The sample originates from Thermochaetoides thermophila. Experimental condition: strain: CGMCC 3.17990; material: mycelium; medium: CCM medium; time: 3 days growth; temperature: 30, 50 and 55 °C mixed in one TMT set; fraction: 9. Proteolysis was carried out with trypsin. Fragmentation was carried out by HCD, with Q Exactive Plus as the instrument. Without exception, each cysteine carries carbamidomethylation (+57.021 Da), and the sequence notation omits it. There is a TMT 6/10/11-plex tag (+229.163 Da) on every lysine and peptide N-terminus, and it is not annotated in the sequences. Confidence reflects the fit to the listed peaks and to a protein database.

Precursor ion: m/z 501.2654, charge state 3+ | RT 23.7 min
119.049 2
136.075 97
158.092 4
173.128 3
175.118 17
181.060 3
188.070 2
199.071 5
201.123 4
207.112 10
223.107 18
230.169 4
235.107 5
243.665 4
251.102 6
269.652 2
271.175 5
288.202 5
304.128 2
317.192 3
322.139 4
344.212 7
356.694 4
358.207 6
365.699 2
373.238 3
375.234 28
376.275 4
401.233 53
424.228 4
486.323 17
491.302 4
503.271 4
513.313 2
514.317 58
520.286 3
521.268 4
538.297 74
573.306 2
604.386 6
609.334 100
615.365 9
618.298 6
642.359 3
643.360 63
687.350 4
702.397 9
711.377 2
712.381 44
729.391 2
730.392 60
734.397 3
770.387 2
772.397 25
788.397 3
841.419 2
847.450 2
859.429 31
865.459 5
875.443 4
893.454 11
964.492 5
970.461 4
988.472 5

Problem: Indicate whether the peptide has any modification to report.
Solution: The answer is no.

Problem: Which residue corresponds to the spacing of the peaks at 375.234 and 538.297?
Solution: The spacing comes out at 163.063. That corresponds to tyrosine (Y), residue mass 163.063.

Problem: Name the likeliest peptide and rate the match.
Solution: NGLESYAYSLR
Confidence: 0.99

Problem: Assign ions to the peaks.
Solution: 136.075 is imm(Y), 158.092 is y1-NH3, 173.128 is int SL-CO, 175.118 is y1, 201.123 is int SL, 207.112 is int YA-CO, 223.107 is int SY-CO, 230.169 is whole tag, 235.107 is int YA, 251.102 is int SY, 269.652 is y4^2, 271.175 is y2-NH3, 288.202 is y2, 304.128 is int SYA-H2O, 322.139 is int SYA, 344.212 is b1, 358.207 is y3-NH3, 373.238 is a2, 375.234 is y3, 401.233 is b2, 486.323 is a3, 514.317 is b3, 520.286 is y4-H2O, 521.268 is y4-NH3, 538.297 is y4, 609.334 is y5, 615.365 is a4, 643.360 is b4, 702.397 is a5, 712.381 is b5-H2O, 730.392 is b5, 772.397 is y6, 841.419 is y7-H2O, 859.429 is y7, 865.459 is a6, 875.443 is b6-H2O, 893.454 is b6, 964.492 is b7, 970.461 is y8-H2O, 988.472 is y8

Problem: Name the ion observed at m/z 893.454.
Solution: The peak at m/z 893.454 comes from b6, that is, the first 6 residues (NGLESY), charge 1+.